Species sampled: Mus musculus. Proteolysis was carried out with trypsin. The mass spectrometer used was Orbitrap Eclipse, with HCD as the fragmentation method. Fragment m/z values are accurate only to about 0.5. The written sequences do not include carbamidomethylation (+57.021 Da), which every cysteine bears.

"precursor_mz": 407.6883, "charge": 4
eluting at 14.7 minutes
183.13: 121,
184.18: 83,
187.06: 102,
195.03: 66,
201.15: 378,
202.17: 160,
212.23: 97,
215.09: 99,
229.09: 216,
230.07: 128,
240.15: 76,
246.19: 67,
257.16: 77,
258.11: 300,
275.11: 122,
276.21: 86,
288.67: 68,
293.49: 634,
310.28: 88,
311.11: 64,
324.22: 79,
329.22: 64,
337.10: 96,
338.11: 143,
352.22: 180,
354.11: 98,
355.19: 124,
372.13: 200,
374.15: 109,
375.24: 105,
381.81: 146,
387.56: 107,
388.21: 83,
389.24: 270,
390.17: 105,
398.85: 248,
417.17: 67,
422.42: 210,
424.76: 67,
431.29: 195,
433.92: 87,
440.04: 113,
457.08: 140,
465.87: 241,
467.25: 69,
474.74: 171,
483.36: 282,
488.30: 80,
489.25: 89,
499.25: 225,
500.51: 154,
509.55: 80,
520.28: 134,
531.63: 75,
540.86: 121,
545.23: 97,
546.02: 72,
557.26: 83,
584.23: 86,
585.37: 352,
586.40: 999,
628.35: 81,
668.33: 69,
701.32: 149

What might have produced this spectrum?
VDTHIHASSCMNQK
Assignment confidence: 0.99

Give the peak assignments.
[(389.24, "y3"), (431.29, "b8(2+)"), (352.22, "b6(2+)"), (474.74, "b9(2+)"), (520.28, "y4"), (275.11, "y2"), (187.06, "a2"), (215.09, "b2"), (257.16, "y2-H2O"), (531.63, "y9(2+)"), (668.33, "b12-H2O(2+)"), (195.03, "y3(2+)")]

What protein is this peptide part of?
AMP deaminase 2 (Ampd2, Q9DBT5), residues 361 to 374.

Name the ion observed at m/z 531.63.
The peak at m/z 531.63 is the ion y9(2+), which here means the last 9 residues (HASSCMNQK), charge 2+.

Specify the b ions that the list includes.
b2, b6, b8 and b9.